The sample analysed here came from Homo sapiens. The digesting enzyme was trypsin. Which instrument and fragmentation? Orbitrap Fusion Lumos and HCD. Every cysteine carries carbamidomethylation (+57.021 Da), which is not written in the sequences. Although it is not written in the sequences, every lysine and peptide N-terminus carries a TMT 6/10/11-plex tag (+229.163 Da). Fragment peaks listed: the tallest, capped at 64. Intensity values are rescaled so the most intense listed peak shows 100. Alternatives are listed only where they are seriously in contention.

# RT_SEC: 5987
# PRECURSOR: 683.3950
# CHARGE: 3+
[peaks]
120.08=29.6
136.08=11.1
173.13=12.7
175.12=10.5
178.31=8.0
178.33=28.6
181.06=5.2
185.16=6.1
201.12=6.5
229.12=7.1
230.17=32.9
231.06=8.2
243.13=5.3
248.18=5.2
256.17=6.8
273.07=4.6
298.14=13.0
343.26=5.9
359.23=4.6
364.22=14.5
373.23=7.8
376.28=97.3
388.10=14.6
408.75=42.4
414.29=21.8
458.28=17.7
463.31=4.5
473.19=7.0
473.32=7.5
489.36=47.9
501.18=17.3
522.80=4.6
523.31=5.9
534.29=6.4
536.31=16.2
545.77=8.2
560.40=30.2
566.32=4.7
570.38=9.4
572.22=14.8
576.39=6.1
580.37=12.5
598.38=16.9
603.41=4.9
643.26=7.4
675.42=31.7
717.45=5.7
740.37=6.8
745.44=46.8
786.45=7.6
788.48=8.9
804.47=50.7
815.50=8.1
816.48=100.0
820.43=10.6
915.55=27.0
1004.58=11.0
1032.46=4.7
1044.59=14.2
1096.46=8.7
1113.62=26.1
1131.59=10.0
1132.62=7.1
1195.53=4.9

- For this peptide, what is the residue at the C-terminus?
  The residue is lysine (K).

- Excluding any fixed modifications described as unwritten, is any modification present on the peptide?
  None.

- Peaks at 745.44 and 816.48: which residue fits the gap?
  For a gap of 71.04, the match is alanine (A), with residue mass 71.04.

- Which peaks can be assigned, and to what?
  120.08	imm(F)
173.13	SI-CO internal
201.12	SI internal
229.12	VE internal
230.17	cleaved tag
243.13	IE internal
343.26	b1
376.28	y1
414.29	b2
489.36	y2
560.40	y3
570.38	a4
580.37	b4-H2O
598.38	b4
675.42	y4
717.45	a5
745.44	b5
786.45	y5-H2O
804.47	y5
816.48	b6
915.55	b7
1004.58	y7
1044.59	b8
1113.62	b9-H2O

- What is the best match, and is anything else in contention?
  IAPSFAVESIEDALK (very strong)

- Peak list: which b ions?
  b1, b2, b4, b5, b6, b7 and b8.